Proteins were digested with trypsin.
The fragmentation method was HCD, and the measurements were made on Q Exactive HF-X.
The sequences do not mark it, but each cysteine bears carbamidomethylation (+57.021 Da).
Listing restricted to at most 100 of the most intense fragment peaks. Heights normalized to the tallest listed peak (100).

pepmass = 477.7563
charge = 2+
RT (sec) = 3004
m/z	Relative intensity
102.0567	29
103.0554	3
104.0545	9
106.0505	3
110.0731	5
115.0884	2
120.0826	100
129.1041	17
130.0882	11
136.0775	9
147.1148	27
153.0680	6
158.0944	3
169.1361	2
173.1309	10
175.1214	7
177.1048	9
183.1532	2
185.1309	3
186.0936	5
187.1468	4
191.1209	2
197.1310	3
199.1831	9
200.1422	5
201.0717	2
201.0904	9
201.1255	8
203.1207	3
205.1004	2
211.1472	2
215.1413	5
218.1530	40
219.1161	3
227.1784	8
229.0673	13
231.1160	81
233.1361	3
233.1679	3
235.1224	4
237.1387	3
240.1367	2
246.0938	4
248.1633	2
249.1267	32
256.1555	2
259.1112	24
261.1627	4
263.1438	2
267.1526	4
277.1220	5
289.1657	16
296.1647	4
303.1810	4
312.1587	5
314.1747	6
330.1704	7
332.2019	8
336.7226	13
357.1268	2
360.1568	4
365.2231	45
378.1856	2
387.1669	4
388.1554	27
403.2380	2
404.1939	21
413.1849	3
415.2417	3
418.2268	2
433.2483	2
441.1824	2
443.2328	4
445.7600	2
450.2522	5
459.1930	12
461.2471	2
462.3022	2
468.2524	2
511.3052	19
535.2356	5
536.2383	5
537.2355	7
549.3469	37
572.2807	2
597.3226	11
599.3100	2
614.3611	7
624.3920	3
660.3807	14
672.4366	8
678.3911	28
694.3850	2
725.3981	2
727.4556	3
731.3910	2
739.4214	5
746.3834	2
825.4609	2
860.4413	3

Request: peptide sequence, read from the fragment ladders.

Precursor at m/z 477.7563 and 2+, hence neutral mass 953.498 Da.

The y ions, taken from the C-terminus, build up from water plus a proton (19.018):
y1 147.1148: +128.0970 = K
y2 218.1530: +71.0382 = A
y3 365.2231: +147.0701 = F
y5 549.3469: +184.1238 = a gap that may be A + L/I (this step gives no order)
y6 678.3911: +129.0442 = E
y7 825.4609: +147.0698 = F
Last y -> MH+ (whole peptide): 129.04 = E

From these steps alone: EFE<gap 184.1238>FAK.

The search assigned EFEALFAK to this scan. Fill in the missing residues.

184.1238 Da is AL, whose residues add up to 184.121.
The peptide's calculated mass is 953.486 Da.

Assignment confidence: 99%
Peak identities: [(120.0826, "imm(F)"), (365.2231, "y3"), (218.1530, "y2"), (549.3469, "y5"), (249.1267, "a2"), (102.0567, "a1"), (678.3911, "y6"), (147.1148, "y1"), (388.1554, "b3-H2O"), (259.1112, "b2-H2O"), (129.1041, "y1-H2O"), (660.3807, "y6-H2O"), (459.1930, "b4-H2O"), (130.0882, "y1-NH3"), (201.0904, "internal EA"), (332.2019, "internal ALF"), (201.1255, "y2-NH3"), (314.1747, "internal EAL"), (200.1422, "y2-H2O"), (277.1220, "b2"), (261.1627, "internal LF"), (296.1647, "internal EAL-H2O"), (233.1679, "internal LF-CO"), (185.1309, "internal AL"), (219.1161, "internal FA"), (403.2380, "internal ALFA"), (191.1209, "internal FA-CO"), (825.4609, "y7"), (461.2471, "internal FEAL"), (572.2807, "b5-H2O")]